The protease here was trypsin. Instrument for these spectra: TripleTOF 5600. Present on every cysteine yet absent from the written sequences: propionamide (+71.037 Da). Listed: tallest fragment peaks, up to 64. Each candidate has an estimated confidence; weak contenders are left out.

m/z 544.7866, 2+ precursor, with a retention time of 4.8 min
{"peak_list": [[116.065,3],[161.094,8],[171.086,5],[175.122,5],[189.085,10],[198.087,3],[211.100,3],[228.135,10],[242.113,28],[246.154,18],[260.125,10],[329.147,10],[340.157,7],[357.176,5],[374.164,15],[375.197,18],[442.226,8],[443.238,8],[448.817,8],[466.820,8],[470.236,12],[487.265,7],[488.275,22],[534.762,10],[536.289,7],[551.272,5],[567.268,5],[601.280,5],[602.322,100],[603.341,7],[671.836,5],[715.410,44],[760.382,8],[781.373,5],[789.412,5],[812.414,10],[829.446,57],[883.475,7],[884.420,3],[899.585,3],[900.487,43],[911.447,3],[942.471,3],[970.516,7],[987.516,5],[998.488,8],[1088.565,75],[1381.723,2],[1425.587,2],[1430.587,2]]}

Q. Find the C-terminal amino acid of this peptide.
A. Arginine, symbol R.

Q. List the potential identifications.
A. {"TSANINIEAR": "99%"}

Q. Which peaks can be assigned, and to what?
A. y2 = 246.154, y3 = 375.197, y4 = 488.275, y5 = 602.322, y6 = 715.410, y7 = 829.446, y8 = 900.487, y9 = 987.516, b2 = 189.085, b3 = 260.125, b4 = 374.164, b6 = 601.280, y7-NH3 = 812.414, y8-NH3++ = 442.226, b3-H2O = 242.113, a2 = 161.094, precursor = 1088.565, internal NI = 228.135, internal NIE = 357.176

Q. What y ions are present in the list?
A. y2, y3, y4, y5, y6, y7, y8 and y9.

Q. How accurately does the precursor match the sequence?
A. Calculated m/z: 544.7884; error: -3.2 ppm.

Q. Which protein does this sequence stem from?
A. Titin (A0A8P4FY84), residues 4471 to 4480.